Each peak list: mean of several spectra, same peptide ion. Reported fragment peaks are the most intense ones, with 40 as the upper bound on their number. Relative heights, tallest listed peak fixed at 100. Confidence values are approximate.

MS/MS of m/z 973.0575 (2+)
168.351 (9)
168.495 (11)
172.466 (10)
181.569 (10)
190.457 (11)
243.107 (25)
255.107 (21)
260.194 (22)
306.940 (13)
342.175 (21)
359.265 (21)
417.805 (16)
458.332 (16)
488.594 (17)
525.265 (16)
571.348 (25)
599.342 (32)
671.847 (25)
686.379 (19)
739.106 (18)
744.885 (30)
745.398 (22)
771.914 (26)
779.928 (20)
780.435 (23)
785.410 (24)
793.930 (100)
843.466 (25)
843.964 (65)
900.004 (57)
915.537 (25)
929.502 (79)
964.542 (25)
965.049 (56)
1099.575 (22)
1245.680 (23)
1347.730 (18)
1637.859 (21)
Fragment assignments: 260.194 (y(2)), 359.265 (y(3)), 458.332 (y(4)), 915.537 (y(8)), 599.342 (b(5)), 686.379 (b(6)), 929.502 (b(8)), 1245.680 (b(11)), 793.930 (b(14)++), 843.466 (b(15)++), 900.004 (b(16)++), 255.107 (b(2)-NH3), 1099.575 (b(10)-H2O), 671.847 (b(12)-NH3++), 785.410 (b(14)-NH3++), 571.348 (a(5)), 964.542 (precursor-NH3++), 243.107 (internal-NQ), 342.175 (internal-NQV), 965.049 (precursor-NH3++ 13C)
Proposed sequence: DRLTISKDTSKNQVVLK
Assignment confidence: 99%
Lower-ranked matches: nothing close
PTMs: none; Monoisotopic mass: 1944.1004 Da; Matched intensity: 65%; Bond coverage: 9 of 16; Stretches of unproven order: D1-I5, K7-D8, S10-K11, N12-Q13

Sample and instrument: The fragments were produced by HCD.